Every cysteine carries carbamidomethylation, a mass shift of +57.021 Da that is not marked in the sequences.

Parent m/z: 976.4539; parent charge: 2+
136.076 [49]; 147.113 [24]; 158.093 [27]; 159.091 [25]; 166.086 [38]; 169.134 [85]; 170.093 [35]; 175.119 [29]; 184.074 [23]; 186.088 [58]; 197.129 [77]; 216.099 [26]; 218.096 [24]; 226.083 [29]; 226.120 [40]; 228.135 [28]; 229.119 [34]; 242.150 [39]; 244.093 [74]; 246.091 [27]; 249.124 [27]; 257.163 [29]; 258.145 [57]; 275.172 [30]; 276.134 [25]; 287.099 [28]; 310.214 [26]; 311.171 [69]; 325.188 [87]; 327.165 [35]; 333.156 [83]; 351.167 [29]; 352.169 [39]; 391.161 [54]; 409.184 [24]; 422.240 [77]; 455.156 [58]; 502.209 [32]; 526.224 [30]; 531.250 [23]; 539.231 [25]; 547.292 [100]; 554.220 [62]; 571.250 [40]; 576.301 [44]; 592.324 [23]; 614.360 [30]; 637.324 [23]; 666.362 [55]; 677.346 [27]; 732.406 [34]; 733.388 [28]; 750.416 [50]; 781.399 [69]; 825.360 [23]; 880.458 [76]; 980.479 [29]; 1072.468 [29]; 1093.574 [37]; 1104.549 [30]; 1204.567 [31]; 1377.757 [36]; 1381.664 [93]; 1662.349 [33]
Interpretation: NAGDNVCQNVVDMLFQK
Confidence: 99%
Modifications: only the fixed ones | Elemental formula: C81H130N24O28S2 | Explained intensity: 39% | Backbone bonds with an ion: 9 of 16 | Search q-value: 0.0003 | Observed mass: 1950.893 Da
Annotated peaks:
136.076 [49] "none"; 147.113 [24] "y(1)"; 158.093 [27] "a(2)"; 159.091 [25] "none"; 166.086 [38] "none"; 169.134 [85] "none"; 170.093 [35] "none"; 175.119 [29] "none"; 184.074 [23] "none"; 186.088 [58] "b(2)"; 197.129 [77] "none"; 216.099 [26] "none"; 218.096 [24] "none"; 226.083 [29] "b(3)-NH3"; 226.120 [40] "none"; 228.135 [28] "none"; 229.119 [34] "none"; 242.150 [39] "none"; 244.093 [74] "int. AGD"; 246.091 [27] "none"; 249.124 [27] "none"; 257.163 [29] "y(2)-H2O"; 258.145 [57] "y(2)-NH3"; 275.172 [30] "y(2)"; 276.134 [25] "none"; 287.099 [28] "int. GDN"; 310.214 [26] "none"; 311.171 [69] "none"; 325.188 [87] "none"; 327.165 [35] "none"; 333.156 [83] "none"; 351.167 [29] "none"; 352.169 [39] "none"; 391.161 [54] "none"; 409.184 [24] "none"; 422.240 [77] "y(3)"; 455.156 [58] "b(5)-NH3"; 502.209 [32] "int. NVCQ"; 526.224 [30] "none"; 531.250 [23] "none"; 539.231 [25] "none"; 547.292 [100] "y(9)++"; 554.220 [62] "b(6)-NH3"; 571.250 [40] "b(6)"; 576.301 [44] "none"; 592.324 [23] "none"; 614.360 [30] "none"; 637.324 [23] "none"; 666.362 [55] "y(5)"; 677.346 [27] "none"; 732.406 [34] "none"; 733.388 [28] "none"; 750.416 [50] "none"; 781.399 [69] "y(6)"; 825.360 [23] "none"; 880.458 [76] "y(7)"; 980.479 [29] "none"; 1072.468 [29] "none"; 1093.574 [37] "y(9)"; 1104.549 [30] "none"; 1204.567 [31] "none"; 1377.757 [36] "none"; 1381.664 [93] "y(11)"; 1662.349 [33] "none"

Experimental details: Protease used: trypsin. How were the ions fragmented? By HCD.